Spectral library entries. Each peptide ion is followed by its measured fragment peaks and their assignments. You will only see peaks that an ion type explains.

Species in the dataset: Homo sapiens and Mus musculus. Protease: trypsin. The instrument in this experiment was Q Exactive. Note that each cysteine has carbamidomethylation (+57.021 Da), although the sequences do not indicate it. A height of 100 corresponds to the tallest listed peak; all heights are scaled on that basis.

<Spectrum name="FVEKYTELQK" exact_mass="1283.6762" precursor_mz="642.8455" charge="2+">
<mass>101.0711 120.0808 129.1022 130.0863 136.0754 147.1126 219.1490 247.1435 257.1607 258.1444 275.1706 376.1890 388.2558 455.2529 510.7712 519.7784 569.3114 618.3450 667.3463 764.3836 781.4079 897.4304 909.5053 1020.5377 1038.5450</mass>
<intensity>14 68 71 17 7 28 100 45 9 23 11 8 8 9 18 8 11 16 6 7 38 9 24 8 43</intensity>
<assignment>"Q immonium" "F immonium" "y1-H2O" "y1-NH3" "Y immonium" "y1" "a2" "b2" "y2-H2O" "y2-NH3" "y2" "b3" "y3" "y7++" "y8-H2O++" "y8++" "y9++" "y5" "b5" "y6-NH3" "y6" "b7" "y7" "y8-H2O" "y8"</assignment>
</Spectrum>
Est. probability: 0.99

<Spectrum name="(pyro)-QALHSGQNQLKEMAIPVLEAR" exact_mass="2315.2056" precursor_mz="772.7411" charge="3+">
<mass>175.1189 246.1551 342.7061 405.2231 433.2202 460.2202 520.2498 650.3259 659.3300 684.4030 705.3345 724.8472 767.0751 767.4125 797.4908 819.3760 868.5284 898.9902 942.5065 947.4297 999.5690 1060.5156 1128.6046 1256.6975</mass>
<intensity>10 13 9 11 15 9 8 10 21 100 9 9 6 10 16 7 28 6 15 26 25 33 35 17</intensity>
<assignment>"y1" "y2" "y6++" "a4" "b4" "int(KEMA)" "b5" "b12-H2O++" "b12++" "y6" "b7" "b13++" "prec-NH3+++" "prec-NH3+++ 13C" "y7" "b8" "y8" "y16++" "y17++" "b9" "y9" "b10" "y10" "y11"</assignment>
</Spectrum>
Est. probability: 0.99

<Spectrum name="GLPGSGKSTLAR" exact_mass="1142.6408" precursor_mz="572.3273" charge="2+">
<mass>84.0812 86.0969 112.0873 143.1178 155.0817 171.1122 175.1188 183.1494 211.1442 242.1136 410.2369 427.2311 438.7482 460.2901 478.2682 487.2748 547.3200 675.4130 732.4362 819.4714 876.4880 973.5464</mass>
<intensity>7 7 1 13 5 5 5 2 2 3 6 2 8 1 7 100 7 3 4 5 8 10</intensity>
<assignment>"K-NH3 immonium" "L/I immonium" "R-NH3 immonium" "a2" "int(PG)" "b2" "y1" "int(LP-CO)" "int(LP)" "int(PGS)" "y8++" "int(PGSGK)" "y9++" "y4" "y10-H2O++" "y10++" "y5" "y6" "y7" "y8" "y9" "y10"</assignment>
</Spectrum>
Est. probability: 0.99